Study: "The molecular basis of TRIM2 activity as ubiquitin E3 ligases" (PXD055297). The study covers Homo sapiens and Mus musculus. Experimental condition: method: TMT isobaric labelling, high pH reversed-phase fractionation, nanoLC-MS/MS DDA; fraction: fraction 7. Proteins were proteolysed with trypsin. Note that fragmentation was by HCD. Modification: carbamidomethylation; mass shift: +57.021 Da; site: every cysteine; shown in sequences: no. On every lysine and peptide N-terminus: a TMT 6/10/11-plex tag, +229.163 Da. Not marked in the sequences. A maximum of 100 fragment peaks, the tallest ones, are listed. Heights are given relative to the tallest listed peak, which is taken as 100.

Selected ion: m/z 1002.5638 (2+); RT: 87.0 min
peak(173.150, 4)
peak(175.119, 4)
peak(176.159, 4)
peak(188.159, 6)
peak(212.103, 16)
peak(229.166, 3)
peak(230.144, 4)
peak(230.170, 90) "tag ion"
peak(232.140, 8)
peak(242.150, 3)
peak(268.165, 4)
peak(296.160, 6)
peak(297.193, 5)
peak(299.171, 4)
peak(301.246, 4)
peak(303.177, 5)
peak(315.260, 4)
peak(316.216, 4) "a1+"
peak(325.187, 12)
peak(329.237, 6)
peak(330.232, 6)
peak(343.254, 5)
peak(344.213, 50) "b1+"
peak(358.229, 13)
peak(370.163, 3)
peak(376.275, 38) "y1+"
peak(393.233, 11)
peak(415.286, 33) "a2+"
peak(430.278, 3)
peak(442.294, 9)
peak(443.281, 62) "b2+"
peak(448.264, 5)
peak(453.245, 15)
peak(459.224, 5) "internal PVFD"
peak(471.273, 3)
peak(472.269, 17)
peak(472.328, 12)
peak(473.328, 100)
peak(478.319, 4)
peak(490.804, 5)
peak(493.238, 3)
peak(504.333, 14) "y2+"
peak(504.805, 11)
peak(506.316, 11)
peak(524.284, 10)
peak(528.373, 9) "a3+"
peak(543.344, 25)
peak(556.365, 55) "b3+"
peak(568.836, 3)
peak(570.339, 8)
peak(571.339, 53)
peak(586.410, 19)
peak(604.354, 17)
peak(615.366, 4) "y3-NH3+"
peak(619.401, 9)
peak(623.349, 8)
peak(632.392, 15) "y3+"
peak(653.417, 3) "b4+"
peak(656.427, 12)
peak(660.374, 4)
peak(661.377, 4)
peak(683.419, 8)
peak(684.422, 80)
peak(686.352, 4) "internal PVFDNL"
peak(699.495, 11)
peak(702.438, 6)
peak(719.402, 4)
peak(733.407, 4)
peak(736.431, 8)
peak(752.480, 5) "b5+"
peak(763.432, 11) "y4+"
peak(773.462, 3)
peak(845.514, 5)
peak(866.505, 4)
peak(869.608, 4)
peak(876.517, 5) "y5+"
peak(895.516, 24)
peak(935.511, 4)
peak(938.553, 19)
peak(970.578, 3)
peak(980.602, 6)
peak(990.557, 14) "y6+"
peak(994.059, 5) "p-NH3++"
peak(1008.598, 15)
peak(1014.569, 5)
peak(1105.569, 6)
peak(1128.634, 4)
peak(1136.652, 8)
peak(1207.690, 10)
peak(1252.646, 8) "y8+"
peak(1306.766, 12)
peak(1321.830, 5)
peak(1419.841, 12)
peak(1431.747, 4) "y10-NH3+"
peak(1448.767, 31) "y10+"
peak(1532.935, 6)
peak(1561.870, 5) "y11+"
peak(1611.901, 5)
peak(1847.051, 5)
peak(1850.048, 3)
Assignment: NVLPVFDNLMQQK (90%)
Chemical formula: C85[13C]8H152N20[15N]2O24S
Explained intensity: 37%
Observed mass: 2003.113 Da
Residues whose order the peaks leave open: F6-D7